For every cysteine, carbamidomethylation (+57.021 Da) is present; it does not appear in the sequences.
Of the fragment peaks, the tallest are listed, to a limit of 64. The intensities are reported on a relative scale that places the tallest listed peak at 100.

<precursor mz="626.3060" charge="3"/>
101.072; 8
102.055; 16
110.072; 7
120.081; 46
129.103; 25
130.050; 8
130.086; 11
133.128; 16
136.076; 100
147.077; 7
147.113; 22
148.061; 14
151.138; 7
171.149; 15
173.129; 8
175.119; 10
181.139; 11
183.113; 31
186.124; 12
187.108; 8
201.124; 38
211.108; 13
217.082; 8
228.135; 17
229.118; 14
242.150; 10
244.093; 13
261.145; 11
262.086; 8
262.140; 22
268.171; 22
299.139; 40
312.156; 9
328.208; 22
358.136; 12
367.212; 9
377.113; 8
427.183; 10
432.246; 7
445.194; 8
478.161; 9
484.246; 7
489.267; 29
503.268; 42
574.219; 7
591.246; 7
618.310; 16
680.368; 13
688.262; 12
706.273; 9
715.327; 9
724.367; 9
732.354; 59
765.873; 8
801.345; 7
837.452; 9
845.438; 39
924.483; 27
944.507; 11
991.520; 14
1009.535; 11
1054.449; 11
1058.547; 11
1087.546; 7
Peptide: EVTDM[Oxidation]NLNVINEGGIDK (99%)
PTMs: oxidation on M5; Elemental formula: C77H129N21O31S; Calculated monoisotopic mass: 1875.8884 Da; Error: +4.1 ppm; Explained intensity: 44%; Bond coverage: 12 of 16; From protein: Protein Niban 2 (NIBAN2, Q96TA1); Measured neutral mass: 1875.896 Da; Residues whose order the peaks leave open: E1-V2, T3-D4, M5-N6, G14-I15
Interpreted peaks:
732.35,y7
845.44,y8
201.12,a2
489.27,y5
129.10,y1-H2O
147.11,y1
262.14,y2
228.14,GGI internal
618.31,y6
102.06,a1
229.12,b2
211.11,b2-H2O
244.09,EGG internal
358.14,NEGG internal
688.26,b6-H2O
130.09,y1-NH3
944.51,y9
1058.55,y10
427.18,b4-H2O
312.16,b3-H2O
706.27,b6
715.33,y7-NH3
478.16,TDM[Oxidation]N internal
377.11,DM[Oxidation]N internal
445.19,b4
801.35,b7-H2O
432.25,y4
574.22,b5-H2O

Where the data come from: Material from Homo sapiens was analysed. The study maps site-specific nuclear protein phosphorylation in resting T lymphocytes and in T lymphocytes stimulated with IL-2 for five minutes. SILAC labelling mixes both states in every run, and phosphopeptides were enriched with TiO2. The experiment was done in three biological replicates, each fractionated into several runs. Digestion protease: trypsin. Fragmentation | HCD.